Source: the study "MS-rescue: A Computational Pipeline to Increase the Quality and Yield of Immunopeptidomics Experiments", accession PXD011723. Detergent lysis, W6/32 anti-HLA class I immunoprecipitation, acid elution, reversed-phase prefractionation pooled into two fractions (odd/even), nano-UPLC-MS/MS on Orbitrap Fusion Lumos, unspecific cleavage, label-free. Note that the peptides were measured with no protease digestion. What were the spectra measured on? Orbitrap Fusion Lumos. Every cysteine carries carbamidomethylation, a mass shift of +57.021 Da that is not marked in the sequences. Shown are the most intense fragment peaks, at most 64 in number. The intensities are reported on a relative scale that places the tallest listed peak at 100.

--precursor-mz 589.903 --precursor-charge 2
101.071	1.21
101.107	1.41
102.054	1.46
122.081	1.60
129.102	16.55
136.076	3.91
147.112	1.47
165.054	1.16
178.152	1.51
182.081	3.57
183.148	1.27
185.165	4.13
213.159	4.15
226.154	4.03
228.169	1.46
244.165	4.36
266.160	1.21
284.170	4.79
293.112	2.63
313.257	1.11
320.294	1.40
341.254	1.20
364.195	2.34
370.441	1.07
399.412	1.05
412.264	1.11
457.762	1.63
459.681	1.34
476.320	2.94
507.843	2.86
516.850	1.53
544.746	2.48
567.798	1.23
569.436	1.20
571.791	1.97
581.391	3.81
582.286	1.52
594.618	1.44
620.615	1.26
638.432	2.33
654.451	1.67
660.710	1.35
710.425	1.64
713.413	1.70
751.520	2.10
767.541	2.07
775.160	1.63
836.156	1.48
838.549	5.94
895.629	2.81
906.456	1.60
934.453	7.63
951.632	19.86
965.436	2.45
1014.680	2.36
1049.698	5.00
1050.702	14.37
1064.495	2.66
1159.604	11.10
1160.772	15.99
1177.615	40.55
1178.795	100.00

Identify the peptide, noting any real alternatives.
{"KVLSILLKHK": "firm, 99%"}

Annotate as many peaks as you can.
a1: 101.107
y1-H2O: 129.102
y1: 147.112
b2: 228.169
y2-H2O: 266.160
y2: 284.170
a3: 313.257
b3: 341.254
y3: 412.264
y8++: 476.320
b9-H2O++: 507.843
b9++: 516.850
parent-NH3++: 581.391
y5: 638.432
b6: 654.451
y6: 751.520
b7: 767.541
y7: 838.549
b8: 895.629
y8: 951.632
b9-H2O: 1014.680
y9: 1050.702
parent: 1178.795

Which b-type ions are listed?
b2, b3, b6, b7, b8 and b9.

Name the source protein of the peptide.
Nuclear factor NF-kappa-B p105 subunit (NFKB1, P19838), residues 629 to 638.

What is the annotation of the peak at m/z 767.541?
At m/z 767.541: b7, corresponding to the first 7 residues (KVLSILL), charge 1+.

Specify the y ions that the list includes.
y1, y2, y3, y5, y6, y7, y8 and y9.